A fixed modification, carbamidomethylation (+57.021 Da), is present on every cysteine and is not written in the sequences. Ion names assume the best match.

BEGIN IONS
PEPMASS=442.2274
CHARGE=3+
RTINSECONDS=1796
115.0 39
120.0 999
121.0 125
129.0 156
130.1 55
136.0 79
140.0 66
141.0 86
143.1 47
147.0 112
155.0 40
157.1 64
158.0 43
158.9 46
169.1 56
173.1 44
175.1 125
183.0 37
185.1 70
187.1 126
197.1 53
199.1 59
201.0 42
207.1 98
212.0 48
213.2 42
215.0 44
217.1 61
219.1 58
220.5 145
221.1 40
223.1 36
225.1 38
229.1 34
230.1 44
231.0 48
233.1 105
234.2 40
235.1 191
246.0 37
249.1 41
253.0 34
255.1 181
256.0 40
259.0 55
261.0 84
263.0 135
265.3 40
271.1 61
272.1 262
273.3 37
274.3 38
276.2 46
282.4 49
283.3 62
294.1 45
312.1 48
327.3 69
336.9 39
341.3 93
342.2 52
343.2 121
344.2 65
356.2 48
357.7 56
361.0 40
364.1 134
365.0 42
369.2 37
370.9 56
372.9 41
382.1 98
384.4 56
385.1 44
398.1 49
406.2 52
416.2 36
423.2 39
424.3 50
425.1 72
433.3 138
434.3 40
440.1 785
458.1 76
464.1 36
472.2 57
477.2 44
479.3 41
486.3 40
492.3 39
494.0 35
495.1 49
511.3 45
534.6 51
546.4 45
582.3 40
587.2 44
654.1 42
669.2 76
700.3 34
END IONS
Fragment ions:
  120.0 imm F
  440.1 y4
  272.1 y2
  235.1 b2
  255.1 y2-NH3
  220.5 y4++
  364.1 b3-H2O
  175.1 y1
  343.2 y3
  207.1 a2
  382.1 b3
  365.0 b3-H2O M+1
Ranked matches:
  FSFLQFDPAPR | 98%
Mods: none | Elemental formula: C64H89N15O16 | Monoisotopic mass: 1323.6612 Da | Mass error: -0.6 ppm | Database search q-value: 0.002 | Protein match: Serine/threonine-protein phosphatase PP2A (mts, P23696) | Species: Drosophila melanogaster | Order not shown by the fragments: F1-S2, L4-D7

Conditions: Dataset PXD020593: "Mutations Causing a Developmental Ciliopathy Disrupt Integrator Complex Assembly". Species listed for the study: Drosophila melanogaster and Homo sapiens. Recorded for this sample: strain: S2. Digestion was done with trypsin. These spectra were measured on Orbitrap Fusion. The fragment scans are low resolution (about ±0.5 m/z).